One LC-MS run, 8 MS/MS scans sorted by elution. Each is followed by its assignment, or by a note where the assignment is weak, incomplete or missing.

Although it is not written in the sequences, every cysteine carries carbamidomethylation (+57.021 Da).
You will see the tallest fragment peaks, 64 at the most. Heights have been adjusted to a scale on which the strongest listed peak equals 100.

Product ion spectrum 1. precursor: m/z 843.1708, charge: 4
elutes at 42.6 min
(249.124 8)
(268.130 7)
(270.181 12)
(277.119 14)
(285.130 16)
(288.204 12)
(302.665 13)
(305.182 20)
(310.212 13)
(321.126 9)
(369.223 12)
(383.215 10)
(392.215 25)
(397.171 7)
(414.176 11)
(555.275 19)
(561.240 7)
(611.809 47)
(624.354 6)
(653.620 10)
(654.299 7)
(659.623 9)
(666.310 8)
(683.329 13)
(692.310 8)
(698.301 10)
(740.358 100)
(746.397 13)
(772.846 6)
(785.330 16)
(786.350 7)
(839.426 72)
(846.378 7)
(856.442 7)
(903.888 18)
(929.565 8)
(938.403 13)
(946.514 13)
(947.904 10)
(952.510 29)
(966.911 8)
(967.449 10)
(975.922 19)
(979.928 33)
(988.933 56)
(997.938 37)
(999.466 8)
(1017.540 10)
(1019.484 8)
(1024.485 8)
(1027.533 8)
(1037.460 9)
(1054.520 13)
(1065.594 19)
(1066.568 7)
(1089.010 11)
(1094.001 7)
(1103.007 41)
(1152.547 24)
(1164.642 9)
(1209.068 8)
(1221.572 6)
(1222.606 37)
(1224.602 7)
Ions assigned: 249.124 -> int. EF-CO, 270.181 -> int. LVG, 277.119 -> int. EF, 285.130 -> b2, 305.182 -> y3, 310.212 -> int. PIV, 392.215 -> y4, 414.176 -> b3, 555.275 -> y5, 561.240 -> b4, 666.310 -> y6-NH3, 683.329 -> y6, 698.301 -> b5, 740.358 -> y7, 772.846 -> b13^2+, 785.330 -> b6, 839.426 -> y8, 846.378 -> b14^2+, 903.888 -> b15^2+, 938.403 -> b16-H2O^2+, 952.510 -> y9, 988.933 -> b17-H2O^2+, 997.938 -> b17^2+, 1037.460 -> b18-H2O^2+, 1065.594 -> y10, 1094.001 -> b19-H2O^2+, 1103.007 -> b19^2+, 1152.547 -> b20^2+, 1164.642 -> y11, 1209.068 -> b21^2+, 1221.572 -> b10
Likeliest peptide: FHEFHSPPLEHADFDSTPIVLLVGQYSTGK as its M+1 isotope (0.99)
Formula: C156H226N38O46
Theoretical neutral mass: 3367.6513 Da
Bond coverage: 19 of 29
Neutral mass: 3368.654 Da (M+1 peak)
Residues the ladder does not order: F1-H2, P7-E10, H11-D13, S16-T17, P18-I19, T28-K30

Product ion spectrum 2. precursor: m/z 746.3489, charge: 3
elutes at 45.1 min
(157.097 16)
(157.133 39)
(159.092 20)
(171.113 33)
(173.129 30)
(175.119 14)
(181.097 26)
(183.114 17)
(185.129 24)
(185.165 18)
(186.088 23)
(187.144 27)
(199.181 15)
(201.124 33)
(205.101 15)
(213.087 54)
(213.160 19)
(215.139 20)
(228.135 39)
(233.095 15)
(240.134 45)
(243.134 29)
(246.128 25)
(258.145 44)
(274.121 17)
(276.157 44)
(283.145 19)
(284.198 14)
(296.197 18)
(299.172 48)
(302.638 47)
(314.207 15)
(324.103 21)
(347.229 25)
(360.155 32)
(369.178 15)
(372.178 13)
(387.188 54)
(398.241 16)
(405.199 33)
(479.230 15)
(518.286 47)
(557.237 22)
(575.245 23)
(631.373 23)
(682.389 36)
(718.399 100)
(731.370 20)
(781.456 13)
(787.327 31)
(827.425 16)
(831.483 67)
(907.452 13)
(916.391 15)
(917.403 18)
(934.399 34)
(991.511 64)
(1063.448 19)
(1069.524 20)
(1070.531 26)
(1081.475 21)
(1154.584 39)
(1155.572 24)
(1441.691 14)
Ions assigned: 173.129 -> int. LS-CO, 183.114 -> int. LS-H2O, 201.124 -> int. LS, 213.087 -> int. PD, 215.139 -> int. LE-CO, 240.134 -> b2-H2O, 243.134 -> int. LE, 246.128 -> int. CL-CO, 258.145 -> b2, 274.121 -> int. CL, 276.157 -> y2, 296.197 -> int. LSL-H2O, 314.207 -> int. LSL, 324.103 -> int. YC, 360.155 -> int. PDF, 372.178 -> int. LEE, 387.188 -> y3-H2O, 405.199 -> y3, 518.286 -> y4, 557.237 -> b5-H2O, 575.245 -> b5, 631.373 -> y5, 718.399 -> y6, 787.327 -> b7, 831.483 -> y7, 916.391 -> b8-H2O, 934.399 -> b8, 991.511 -> y8, 1063.448 -> b9-H2O, 1081.475 -> b9, 1154.584 -> y9
Likeliest peptide: EKGMEPDFFYCLSLLEEK as its M+2 isotope (0.99)
Formula: C101H151N21O32S2
Theoretical neutral mass: 2234.0275 Da
Bond coverage: 12 of 17
Neutral mass: 2236.025 Da (M+2 peak)
Residues the ladder does not order: E1-K2, G3-E5, P6-D7, E17-K18

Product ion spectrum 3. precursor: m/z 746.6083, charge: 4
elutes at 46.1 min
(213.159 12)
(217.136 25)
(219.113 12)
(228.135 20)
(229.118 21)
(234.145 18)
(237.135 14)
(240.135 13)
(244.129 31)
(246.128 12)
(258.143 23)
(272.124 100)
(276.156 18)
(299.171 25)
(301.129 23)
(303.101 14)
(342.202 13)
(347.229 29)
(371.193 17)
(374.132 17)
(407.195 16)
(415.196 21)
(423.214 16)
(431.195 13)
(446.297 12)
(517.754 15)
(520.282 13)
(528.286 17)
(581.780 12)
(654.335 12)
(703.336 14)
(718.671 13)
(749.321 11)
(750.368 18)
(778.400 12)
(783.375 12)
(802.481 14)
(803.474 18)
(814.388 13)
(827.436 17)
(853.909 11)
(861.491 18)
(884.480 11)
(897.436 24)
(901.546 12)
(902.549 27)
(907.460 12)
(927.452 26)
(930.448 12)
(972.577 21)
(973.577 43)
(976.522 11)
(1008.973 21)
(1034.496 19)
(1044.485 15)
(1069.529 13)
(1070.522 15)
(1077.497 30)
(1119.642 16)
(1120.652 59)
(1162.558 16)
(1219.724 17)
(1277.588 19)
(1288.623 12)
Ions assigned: 258.143 -> y2-H2O, 276.156 -> y2, 342.202 -> int. LDI, 407.195 -> y3, 415.196 -> int. DIW, 423.214 -> int. WVH, 431.195 -> b4, 517.754 -> y8^2+, 520.282 -> y4, 528.286 -> int. LDIW, 581.780 -> y10^2+, 703.336 -> y12^2+, 718.671 -> y18^3+, 750.368 -> y6, 853.909 -> y15^2+, 897.436 -> y7, 927.452 -> y16^2+, 930.448 -> b16-H2O^2+, 1008.973 -> y17^2+, 1034.496 -> y8, 1077.497 -> y18^2+, 1162.558 -> y10, 1277.588 -> y11, 1288.623 -> b22^2+
Likeliest peptide: AMLDIWVHYFSVDKDGAHFTELMEK as its M+1 isotope (0.99)
Formula: C137H200N32O39S2
Theoretical neutral mass: 2981.4092 Da
Bond coverage: 14 of 24
Neutral mass: 2982.404 Da (M+1 peak)
Residues the ladder does not order: A1-D4, I5-V7, S11-D13, G16-A17, T20-E21, E24-K25

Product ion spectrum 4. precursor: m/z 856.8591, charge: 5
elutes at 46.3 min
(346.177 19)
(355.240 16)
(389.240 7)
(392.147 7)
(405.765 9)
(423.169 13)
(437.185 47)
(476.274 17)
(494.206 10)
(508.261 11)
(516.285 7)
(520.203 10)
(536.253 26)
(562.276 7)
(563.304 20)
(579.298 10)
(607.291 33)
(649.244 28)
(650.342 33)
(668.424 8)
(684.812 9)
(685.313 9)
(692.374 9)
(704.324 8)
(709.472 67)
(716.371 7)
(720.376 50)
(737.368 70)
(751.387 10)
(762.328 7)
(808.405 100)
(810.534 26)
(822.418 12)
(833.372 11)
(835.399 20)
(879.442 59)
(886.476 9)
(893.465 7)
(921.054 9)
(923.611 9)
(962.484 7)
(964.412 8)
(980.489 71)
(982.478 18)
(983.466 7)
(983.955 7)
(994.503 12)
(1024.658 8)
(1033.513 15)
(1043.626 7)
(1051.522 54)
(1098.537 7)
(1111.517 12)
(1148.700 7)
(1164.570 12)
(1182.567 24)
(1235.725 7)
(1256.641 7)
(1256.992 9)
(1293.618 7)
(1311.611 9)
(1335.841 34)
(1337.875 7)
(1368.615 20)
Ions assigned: 355.240 -> y6^2+, 405.765 -> y7^2+, 668.424 -> y12^2+, 709.472 -> y6, 810.534 -> y7, 921.054 -> y16^2+, 923.611 -> y8, 983.955 -> b20-H2O^2+, 1024.658 -> y9, 1111.517 -> b12-H2O, 1182.567 -> b13-H2O, 1335.841 -> y12
Likeliest peptide: LIGTQGGGMDQAACLLSHSSPIMIEFTKPTLTITPVRIPK as its M+1 isotope (0.60)
Neutral mass: 4279.259 Da (M+1 peak)

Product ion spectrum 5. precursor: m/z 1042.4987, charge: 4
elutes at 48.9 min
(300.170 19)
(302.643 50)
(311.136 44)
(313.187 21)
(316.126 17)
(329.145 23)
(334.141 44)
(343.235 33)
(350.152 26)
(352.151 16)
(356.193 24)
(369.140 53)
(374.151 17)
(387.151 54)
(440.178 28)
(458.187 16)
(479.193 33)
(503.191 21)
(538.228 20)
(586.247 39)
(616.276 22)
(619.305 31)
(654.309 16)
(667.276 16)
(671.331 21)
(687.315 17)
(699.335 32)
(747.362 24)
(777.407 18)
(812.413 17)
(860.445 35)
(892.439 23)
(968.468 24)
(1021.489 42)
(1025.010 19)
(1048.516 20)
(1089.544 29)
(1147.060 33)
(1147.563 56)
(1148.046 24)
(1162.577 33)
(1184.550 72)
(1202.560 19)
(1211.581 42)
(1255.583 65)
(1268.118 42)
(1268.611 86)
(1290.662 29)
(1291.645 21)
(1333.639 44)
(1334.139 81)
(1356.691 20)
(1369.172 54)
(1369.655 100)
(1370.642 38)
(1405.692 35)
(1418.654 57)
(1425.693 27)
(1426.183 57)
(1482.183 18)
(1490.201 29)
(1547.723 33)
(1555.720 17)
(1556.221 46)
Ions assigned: 311.136 -> int. EQA-H2O, 313.187 -> int. QAL, 329.145 -> int. EQA, 356.193 -> int. LNQ, 369.140 -> b4-H2O, 374.151 -> int. NQM, 387.151 -> b4, 458.187 -> int. AEEQ, 503.191 -> int. NQME, 586.247 -> b6, 619.305 -> y5, 699.335 -> b7, 747.362 -> y6, 812.413 -> b8, 860.445 -> y7, 968.468 -> y16^2+, 1025.010 -> y17^2+, 1048.516 -> y9, 1089.544 -> y18^2+, 1147.060 -> y19^2+, 1147.563 -> y19^2+ isotope, 1162.577 -> y10, 1202.560 -> y20-H2O^2+, 1211.581 -> y20^2+, 1268.118 -> y21^2+, 1268.611 -> y21^2+ isotope, 1290.662 -> y11, 1333.639 -> y22^2+, 1334.139 -> y22^2+ isotope, 1369.172 -> y23^2+, 1369.655 -> y35^3+, 1405.692 -> y12, 1425.693 -> y24^2+, 1426.183 -> y24^2+ isotope, 1490.201 -> y25^2+, 1555.720 -> y26^2+, 1556.221 -> y26^2+ isotope
Likeliest peptide: GAEEQALLNQMELAMLEDELSEWKDKNSTLQSEIDR as its M+3 isotope (0.45); GAEEQALLN(+0.98)QMELAMLEDELSEWKDKNSTLQSEIDR as its M+2 isotope (0.40); GAEEQALLNQ(+0.98)MELAMLEDELSEWKDKNSTLQSEIDR as its M+2 isotope (0.10)
The extra dalton could be deamidation or an isotope peak.
Neutral mass: 4165.966 Da (M+3 peak)

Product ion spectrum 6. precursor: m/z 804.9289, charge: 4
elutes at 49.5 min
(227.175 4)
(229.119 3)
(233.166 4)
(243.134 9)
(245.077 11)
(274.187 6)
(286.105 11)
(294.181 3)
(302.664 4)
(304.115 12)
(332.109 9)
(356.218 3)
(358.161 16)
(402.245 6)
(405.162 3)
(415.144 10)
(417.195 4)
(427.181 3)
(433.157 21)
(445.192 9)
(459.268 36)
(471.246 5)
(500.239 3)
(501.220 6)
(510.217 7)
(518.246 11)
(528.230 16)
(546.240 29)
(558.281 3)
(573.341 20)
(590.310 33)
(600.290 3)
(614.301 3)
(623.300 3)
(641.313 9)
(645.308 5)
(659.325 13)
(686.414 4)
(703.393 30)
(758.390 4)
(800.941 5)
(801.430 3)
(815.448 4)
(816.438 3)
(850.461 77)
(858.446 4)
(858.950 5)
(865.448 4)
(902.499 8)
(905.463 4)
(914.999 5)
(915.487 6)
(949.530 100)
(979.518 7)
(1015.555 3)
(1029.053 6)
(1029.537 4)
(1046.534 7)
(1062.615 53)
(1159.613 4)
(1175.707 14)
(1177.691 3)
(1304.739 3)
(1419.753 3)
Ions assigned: 573.341 -> y5, 686.414 -> y6, 800.941 -> y14^2+, 858.446 -> y15^2+, 858.950 -> y15^2+ isotope, 865.448 -> b9-H2O, 902.499 -> y8, 914.999 -> y16^2+, 979.518 -> y17^2+, 1029.053 -> y18^2+, 1046.534 -> b10, 1159.613 -> b11
Likeliest peptide: IPPGIGNFSYLVELDISRNDISELPTSLR as its M+1 isotope (0.90)
Formula: C144H231N37O46
Theoretical neutral mass: 3214.6874 Da
Bond coverage: 9 of 28
Neutral mass: 3215.686 Da (M+1 peak)
Residues the ladder does not order: I1-Y10, I16-I21, S22-E23, P25-R29

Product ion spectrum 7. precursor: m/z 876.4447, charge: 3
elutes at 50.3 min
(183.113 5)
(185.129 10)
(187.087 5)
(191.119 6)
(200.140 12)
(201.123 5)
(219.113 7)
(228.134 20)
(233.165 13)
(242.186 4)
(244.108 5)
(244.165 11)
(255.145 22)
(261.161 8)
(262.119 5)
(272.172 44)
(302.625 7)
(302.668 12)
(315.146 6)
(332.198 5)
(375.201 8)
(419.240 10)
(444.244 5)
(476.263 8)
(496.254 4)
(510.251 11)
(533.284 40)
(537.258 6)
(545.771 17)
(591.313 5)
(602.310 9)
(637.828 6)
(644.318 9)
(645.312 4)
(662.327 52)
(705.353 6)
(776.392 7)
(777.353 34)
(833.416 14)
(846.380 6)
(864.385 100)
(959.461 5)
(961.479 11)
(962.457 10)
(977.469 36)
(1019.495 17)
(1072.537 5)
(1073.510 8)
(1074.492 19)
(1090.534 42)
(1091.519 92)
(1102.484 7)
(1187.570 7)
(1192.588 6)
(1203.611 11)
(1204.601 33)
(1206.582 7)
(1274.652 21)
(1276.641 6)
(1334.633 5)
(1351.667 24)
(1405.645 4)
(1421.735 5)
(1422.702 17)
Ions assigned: 183.113 -> int. LS-H2O, 185.129 -> int. AL, 191.119 -> int. AF-CO, 200.140 -> int. LN-CO, 201.123 -> int. LS, 219.113 -> int. AF, 228.134 -> int. LN, 233.165 -> int. FL-CO, 242.186 -> b2, 244.108 -> int. GW, 255.145 -> y2-NH3, 261.161 -> int. FL, 262.119 -> int. FN, 272.172 -> y2, 315.146 -> int. AGW, 332.198 -> int. LAF, 375.201 -> int. FLN, 419.240 -> y3, 444.244 -> b4, 476.263 -> y4, 510.251 -> b9^2+, 533.284 -> y5, 537.258 -> b10-NH3^2+, 545.771 -> b10^2+, 591.313 -> b5, 602.310 -> b11^2+, 637.828 -> b12^2+, 644.318 -> y6-H2O, 662.327 -> y6, 705.353 -> b6, 776.392 -> b7, 777.353 -> y7, 833.416 -> b8, 846.380 -> y8-H2O, 864.385 -> y8, 959.461 -> y9-H2O, 977.469 -> y9, 1019.495 -> b9, 1073.510 -> b10-NH3, 1074.492 -> y10-NH3, 1090.534 -> b10, 1091.519 -> y10, 1187.570 -> y11-NH3, 1203.611 -> b11, 1204.601 -> y11, 1274.652 -> b12, 1334.633 -> y12-NH3, 1351.667 -> y12, 1421.735 -> b13, 1422.702 -> y13
Likeliest peptide: KLSDFNAGWALAFLNLSDEGGFPR as its M+2 isotope (0.99)
Formula: C121H177N31O35
Theoretical neutral mass: 2624.3023 Da
Bond coverage: 20 of 23
Neutral mass: 2626.312 Da (M+2 peak)
Residues the ladder does not order: K1-L2, S3-D4, P23-R24

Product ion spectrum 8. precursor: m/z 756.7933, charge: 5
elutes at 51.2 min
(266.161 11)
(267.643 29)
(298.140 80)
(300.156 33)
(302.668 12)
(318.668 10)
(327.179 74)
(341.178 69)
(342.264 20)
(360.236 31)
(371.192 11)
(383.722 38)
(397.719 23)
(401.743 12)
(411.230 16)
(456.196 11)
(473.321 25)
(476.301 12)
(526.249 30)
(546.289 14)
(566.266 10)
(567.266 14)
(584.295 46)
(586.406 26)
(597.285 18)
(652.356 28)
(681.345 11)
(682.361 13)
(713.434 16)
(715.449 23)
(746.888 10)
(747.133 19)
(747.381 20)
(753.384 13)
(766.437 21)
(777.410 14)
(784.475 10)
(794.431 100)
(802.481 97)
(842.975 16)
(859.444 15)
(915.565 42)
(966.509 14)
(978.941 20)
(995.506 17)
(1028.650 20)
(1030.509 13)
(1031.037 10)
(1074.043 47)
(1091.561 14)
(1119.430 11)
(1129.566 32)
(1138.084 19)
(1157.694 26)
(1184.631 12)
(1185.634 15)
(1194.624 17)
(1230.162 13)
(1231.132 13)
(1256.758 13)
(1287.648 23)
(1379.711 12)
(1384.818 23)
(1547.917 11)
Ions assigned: 266.161 -> b2, 298.140 -> int. PEA, 300.156 -> int. ALD, 341.178 -> b6^2+, 360.236 -> y3, 371.192 -> int. ALDA, 397.719 -> b7^2+, 401.743 -> y7^2+, 473.321 -> y4, 526.249 -> int. PEALD, 546.289 -> b10^2+, 567.266 -> b5-NH3, 584.295 -> b5, 586.406 -> y5, 597.285 -> int. PEALDA, 681.345 -> b6, 715.449 -> y6, 766.437 -> a7, 777.410 -> b7-NH3, 784.475 -> y7-H2O, 794.431 -> b7, 802.481 -> y7, 842.975 -> y15^2+, 915.565 -> y8, 995.506 -> y27^3+, 1028.650 -> y9, 1074.043 -> y19^2+, 1091.561 -> b10, 1129.566 -> y20-NH3^2+, 1138.084 -> y20^2+, 1157.694 -> y10, 1194.624 -> y21^2+, 1256.758 -> y11, 1287.648 -> y23^2+, 1379.711 -> y25^2+, 1384.818 -> y13
Likeliest peptide: KHNGFPIPEALDALQSEMDHYGAVELLSELLGKR as its M+2 isotope (0.99)
Formula: C168H265N45O52S
Theoretical neutral mass: 3776.9196 Da
Bond coverage: 21 of 33
Neutral mass: 3778.930 Da (M+2 peak)
Residues the ladder does not order: K1-H2, N3-F5, P8-E9, D12-A13, S16-D19, H20-Y21, G22-A23, G32-R34

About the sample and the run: The sample originates from Echinococcus multilocularis. The study characterises the proteome of in vitro grown Echinococcus multilocularis metacestodes, comparing vesicle tissue, vesicle fluid and conditioned culture medium, plus vesicle fluid from infected mice, and uses targeted proteomics to follow uptake of HA-tagged antigen B subunits. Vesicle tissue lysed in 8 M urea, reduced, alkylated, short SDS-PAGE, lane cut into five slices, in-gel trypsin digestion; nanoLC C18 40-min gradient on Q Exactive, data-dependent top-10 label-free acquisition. The proteins had been digested by trypsin. The data were collected using HCD fragmentation.